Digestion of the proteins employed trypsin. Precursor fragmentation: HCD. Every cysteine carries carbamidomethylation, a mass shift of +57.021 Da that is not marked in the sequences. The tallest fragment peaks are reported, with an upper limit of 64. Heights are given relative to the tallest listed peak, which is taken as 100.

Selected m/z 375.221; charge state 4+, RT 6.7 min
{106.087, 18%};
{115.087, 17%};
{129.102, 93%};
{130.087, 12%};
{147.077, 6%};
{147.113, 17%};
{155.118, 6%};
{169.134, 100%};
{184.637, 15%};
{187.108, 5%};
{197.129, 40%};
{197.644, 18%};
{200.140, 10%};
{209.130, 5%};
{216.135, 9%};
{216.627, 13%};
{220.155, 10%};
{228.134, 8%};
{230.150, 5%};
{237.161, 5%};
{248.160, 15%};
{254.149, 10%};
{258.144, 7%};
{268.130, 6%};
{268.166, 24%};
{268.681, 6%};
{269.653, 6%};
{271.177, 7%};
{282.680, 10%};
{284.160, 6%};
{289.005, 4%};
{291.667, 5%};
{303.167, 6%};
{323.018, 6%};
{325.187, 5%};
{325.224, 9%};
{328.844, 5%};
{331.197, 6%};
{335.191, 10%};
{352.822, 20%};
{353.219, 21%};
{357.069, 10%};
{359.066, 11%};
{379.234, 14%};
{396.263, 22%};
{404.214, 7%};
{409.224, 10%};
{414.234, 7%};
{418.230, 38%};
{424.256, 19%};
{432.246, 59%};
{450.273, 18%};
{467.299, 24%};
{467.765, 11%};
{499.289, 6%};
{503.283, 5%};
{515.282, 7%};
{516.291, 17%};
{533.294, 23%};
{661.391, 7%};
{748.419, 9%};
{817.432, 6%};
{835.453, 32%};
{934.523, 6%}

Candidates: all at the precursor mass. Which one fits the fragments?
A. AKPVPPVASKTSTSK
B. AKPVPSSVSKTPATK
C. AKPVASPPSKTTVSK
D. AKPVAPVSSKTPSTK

Option: D; peptide: AKPVAPVSSKTPSTK. Matched fragment ions of the b and y series: 6 for A, 5 for B, 7 for C and 18 for D.

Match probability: 0.99
Peak annotations:
169.13  internal PV-CO
129.10  y1-H2O
432.25  y4
197.13  internal PV
418.23  y8++
835.45  y8
268.17  internal PVA
467.30  b5
533.29  y5
396.26  b4
450.27  b5-NH3
516.29  y10++
147.11  y1
248.16  y2
379.23  b4-NH3
216.63  y4++
130.09  y1-NH3
467.77  y9++
409.22  y8-H2O++
200.14  b2
335.19  y3
282.68  b6++
325.22  internal KPV
748.42  y7
216.14  internal SK
515.28  y5-H2O
258.14  y5-H2O++
661.39  y6
414.23  y4-H2O
404.21  internal SSKT
499.29  internal PVSSK
934.52  y9
331.20  y6++
284.16  internal PVS
303.17  internal SSK
230.15  y2-H2O
187.11  internal VS